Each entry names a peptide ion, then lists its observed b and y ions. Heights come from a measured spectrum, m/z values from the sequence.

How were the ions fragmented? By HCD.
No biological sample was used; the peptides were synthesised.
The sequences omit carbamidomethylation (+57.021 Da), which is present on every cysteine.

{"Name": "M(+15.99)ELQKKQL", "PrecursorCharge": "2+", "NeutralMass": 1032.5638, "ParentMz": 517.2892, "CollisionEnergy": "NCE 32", "msms": [[260.160, 250, "y2+"], [277.085, 999, "b2+"], [388.255, 250, "y3+"], [390.169, 500, "b3+"], [451.742, 250, "b7++"], [516.350, 500, "y4+"], [644.409, 500, "y5+"], [757.493, 749, "y6+"], [774.418, 500, "b6+"]]}

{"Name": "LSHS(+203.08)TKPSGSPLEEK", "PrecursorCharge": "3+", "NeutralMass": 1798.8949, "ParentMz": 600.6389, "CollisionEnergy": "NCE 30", "msms": [[147.113, 130, "y1+"], [201.123, 60, "b2+"], [276.155, 340, "y2+"], [308.171, 50, "y5++"], [338.182, 330, "b3+"], [380.198, 20, "y7++"], [405.198, 80, "y3+"], [472.240, 150, "y9++"], [518.282, 20, "y4+"], [521.264, 20, "b8++"], [536.288, 40, "y10++"], [615.335, 280, "y5+"], [702.367, 40, "y6+"], [759.388, 100, "y7+"], [800.397, 20, "y13++"], [846.420, 100, "y8+"], [943.473, 999, "y9+"], [1071.568, 150, "y10+"], [1172.616, 170, "y11+"]]}

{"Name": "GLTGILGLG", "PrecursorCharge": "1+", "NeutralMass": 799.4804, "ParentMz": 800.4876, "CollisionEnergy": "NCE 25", "msms": [[171.113, 20, "b2+"], [189.123, 40, "y2+"], [246.145, 20, "y3+"], [272.160, 90, "b3+"], [329.182, 250, "b4+"], [359.229, 230, "y4+"], [442.266, 999, "b5+"], [472.313, 40, "y5+"], [529.334, 60, "y6+"], [555.350, 809, "b6+"], [612.372, 619, "b7+"], [630.382, 100, "y7+"], [725.456, 729, "b8+"]]}